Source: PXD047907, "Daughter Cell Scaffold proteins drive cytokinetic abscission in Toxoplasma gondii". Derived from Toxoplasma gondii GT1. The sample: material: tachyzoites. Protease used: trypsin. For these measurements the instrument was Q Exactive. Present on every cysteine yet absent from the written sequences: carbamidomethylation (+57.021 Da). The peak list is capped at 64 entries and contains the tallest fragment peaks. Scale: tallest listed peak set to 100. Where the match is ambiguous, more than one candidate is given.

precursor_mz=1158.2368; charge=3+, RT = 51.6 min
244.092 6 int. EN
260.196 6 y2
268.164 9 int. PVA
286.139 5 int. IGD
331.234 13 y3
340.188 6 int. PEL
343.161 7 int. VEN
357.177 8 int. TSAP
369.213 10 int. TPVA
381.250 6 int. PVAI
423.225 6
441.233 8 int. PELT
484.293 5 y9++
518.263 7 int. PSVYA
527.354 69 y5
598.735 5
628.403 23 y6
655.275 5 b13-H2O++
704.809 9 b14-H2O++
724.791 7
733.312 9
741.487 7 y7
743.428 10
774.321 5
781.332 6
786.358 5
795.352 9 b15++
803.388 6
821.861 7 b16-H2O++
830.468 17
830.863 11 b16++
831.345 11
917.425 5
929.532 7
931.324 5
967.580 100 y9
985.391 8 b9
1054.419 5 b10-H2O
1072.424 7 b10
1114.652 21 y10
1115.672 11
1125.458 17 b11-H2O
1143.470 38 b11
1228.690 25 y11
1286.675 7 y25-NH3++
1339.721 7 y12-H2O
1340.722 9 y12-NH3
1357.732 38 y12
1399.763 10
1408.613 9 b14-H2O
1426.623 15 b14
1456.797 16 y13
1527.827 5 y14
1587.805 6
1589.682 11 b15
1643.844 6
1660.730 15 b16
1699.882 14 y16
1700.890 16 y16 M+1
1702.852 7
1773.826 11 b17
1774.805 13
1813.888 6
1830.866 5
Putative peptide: IVCDGDSHTSAPSVYAIGDAVENFPELTPVAIK
Probability correct: 99%
Formula: C153H238N38O52S
Theoretical neutral mass: 3471.6868 Da
Precursor mass error: +0.5 ppm
Share of listed intensity explained: 79%
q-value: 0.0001
Source protein: Thioredoxin reductase (TGGT1_309730, S7W164)
Protein positions: 460-492
Species: Toxoplasma gondii
Looks chimeric with: TLTAVQDGMLEDIVSPTEIVGK/2 at m/z 1158.60, with y7 743.428, y9 929.532, y13 1399.763, y16 1702.852